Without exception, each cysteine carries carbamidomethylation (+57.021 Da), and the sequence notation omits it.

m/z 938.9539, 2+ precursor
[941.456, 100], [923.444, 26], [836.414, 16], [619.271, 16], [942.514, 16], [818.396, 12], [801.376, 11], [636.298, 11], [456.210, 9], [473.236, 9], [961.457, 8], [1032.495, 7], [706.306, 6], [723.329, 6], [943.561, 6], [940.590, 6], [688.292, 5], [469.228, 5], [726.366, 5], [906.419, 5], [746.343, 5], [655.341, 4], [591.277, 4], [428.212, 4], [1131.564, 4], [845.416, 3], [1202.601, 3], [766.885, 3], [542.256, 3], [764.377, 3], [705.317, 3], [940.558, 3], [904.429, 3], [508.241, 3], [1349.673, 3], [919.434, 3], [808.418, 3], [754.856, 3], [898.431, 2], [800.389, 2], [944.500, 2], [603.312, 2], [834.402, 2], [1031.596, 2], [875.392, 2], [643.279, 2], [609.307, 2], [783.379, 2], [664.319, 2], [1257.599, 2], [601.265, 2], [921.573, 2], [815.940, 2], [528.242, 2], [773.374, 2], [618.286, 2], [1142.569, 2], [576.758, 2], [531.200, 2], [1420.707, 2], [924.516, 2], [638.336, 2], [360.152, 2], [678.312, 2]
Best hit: NPSSAAFAVAGAATAGEEQK (confidence 0.90)
Modified residues: none
Calculated mass: 1875.8963 Da
Mass error: -1.6 ppm
Matched intensity: 11%
Residues whose order the peaks leave open: N1-A5, A12-K20
Marked peaks: 961.457 y10, 1032.495 y11, 746.343 b8, 1131.564 y12, 845.416 b9, 1202.601 y13, 904.429 y9, 508.241 y11-NH3++, 1349.673 y14, 528.242 b6, 1420.707 y15

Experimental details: Organism: Arabidopsis thaliana. Sample details: extract: IgG bead affinity purification, in-gel tryptic digest. The digest was prepared with trypsin. For these measurements the instrument was maXis.